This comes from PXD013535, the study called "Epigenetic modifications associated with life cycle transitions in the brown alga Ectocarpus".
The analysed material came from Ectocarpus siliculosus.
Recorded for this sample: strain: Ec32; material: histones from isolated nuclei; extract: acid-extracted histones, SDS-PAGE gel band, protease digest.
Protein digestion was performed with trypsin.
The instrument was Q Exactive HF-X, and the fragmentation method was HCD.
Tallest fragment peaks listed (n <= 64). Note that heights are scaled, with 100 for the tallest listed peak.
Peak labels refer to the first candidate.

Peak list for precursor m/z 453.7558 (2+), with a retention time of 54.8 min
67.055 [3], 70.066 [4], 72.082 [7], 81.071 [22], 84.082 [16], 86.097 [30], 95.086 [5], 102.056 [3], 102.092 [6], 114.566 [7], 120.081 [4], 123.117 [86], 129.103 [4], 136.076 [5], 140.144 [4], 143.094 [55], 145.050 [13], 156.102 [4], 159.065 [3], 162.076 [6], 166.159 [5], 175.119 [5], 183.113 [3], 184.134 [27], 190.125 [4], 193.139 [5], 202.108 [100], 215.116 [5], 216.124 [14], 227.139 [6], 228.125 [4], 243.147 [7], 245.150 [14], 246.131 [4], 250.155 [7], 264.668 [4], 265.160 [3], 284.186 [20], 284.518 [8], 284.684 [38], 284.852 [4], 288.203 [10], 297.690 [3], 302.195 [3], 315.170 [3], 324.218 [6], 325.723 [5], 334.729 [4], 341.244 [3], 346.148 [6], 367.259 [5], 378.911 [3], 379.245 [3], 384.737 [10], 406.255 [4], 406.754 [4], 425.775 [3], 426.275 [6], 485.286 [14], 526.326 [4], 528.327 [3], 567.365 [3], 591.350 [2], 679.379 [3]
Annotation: {"175.119": "y1", "288.203": "y2", "679.379": "y5", "86.097": "Imm-L/I", "136.076": "Imm-Y"}
Proposed peptides:
  LNYLDIR (high, 85%)
  other (very low, 15%)
Mods: none; Calculated monoisotopic mass: 905.4971 Da; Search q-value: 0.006; From protein: Hypothetical leucine rich repeat protein (Esi_0200_0010, D7FQH2); Organism: Ectocarpus siliculosus; Measured neutral mass: 905.497 Da; Order not fixed by the main ion series: L1-N2, Y3-D5